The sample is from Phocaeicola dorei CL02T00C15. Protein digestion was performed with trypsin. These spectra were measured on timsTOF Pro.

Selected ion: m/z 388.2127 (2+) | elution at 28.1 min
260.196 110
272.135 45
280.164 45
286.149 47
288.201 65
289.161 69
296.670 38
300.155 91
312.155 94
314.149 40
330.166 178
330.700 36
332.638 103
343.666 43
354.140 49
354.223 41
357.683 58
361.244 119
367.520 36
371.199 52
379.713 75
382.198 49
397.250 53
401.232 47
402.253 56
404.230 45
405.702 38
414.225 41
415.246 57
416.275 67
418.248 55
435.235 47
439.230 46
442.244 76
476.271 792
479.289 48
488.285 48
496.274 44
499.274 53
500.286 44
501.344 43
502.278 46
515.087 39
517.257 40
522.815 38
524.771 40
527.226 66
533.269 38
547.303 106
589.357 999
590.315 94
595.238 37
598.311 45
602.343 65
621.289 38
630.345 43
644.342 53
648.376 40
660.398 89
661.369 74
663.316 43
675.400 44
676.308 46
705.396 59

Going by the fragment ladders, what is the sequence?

The neutral mass of the precursor (m/z 388.2127, 2+) is 774.411 Da.

y series, read from the C-terminus, starting from water plus a proton (19.018):
y2 260.196: +241.178 = maybe K + L/I; order not shown
y3 361.244: +101.048 = T
y4 476.271: +115.027 = D
y5 589.357: +113.086 = L/I
y6 660.398: +71.041 = A
Last y -> MH+ (whole peptide): 115.02 = D

What the steps support is DALDT[241.178]; they leave the rest open. Mass does not tell L from I, so L stands for either.

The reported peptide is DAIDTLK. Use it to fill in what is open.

- LK: calculated 241.179, observed 241.178
Peptide mass: 774.412 Da (calculated).

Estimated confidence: 0.95
Fragment ions:
y2+	260.20
b3+	300.16
int(IDT-H2O)	312.16
int(IDT)	330.17
y6++	330.70
y3+	361.24
y4+	476.27
y5+	589.36
y6+	660.40